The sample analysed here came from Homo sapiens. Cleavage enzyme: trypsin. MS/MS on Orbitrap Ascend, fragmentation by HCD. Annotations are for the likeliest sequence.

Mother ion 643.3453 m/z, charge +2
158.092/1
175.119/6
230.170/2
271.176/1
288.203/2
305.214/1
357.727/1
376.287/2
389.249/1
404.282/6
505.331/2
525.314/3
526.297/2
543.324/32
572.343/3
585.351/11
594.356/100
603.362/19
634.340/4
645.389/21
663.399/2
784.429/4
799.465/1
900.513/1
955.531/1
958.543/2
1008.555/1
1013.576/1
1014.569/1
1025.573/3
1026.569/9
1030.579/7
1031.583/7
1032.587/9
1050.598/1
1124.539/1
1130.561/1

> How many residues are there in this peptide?
Peptide length = 9 residues.

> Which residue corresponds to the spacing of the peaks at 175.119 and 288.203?
The distance between the peaks is 113.084, which fits the residue mass of leucine or isoleucine (L/I), 113.084.

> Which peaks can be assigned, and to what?
m/z 175.12: y_1 +R
m/z 288.20: y_2 +L
m/z 389.25: y_3 +T
m/z 543.32: y_5 +PG
m/z 404.28: b_1 +(tmtpro)-V
m/z 505.33: b_2 +T
m/z 158.09: y_1-NH3
m/z 271.18: y_2-NH3
m/z 525.31: y_5-H2O
m/z 526.30: y_5-NH3
m/z 784.43: y_8-H3PO4
m/z 645.39: b_4-H3PO4
m/z 799.47: b_6-H3PO4
m/z 900.51: b_7-H3PO4
m/z 376.29: a_1
m/z 594.36: precursor-H3PO4++
m/z 634.34: precursor-H2O++
m/z 305.21: whole tag

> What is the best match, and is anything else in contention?
(tmtpro)-VTAS(ph)PGTLR
Match confidence: confident, 99%
Not ruled out: nothing close

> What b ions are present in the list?
b1 and b2.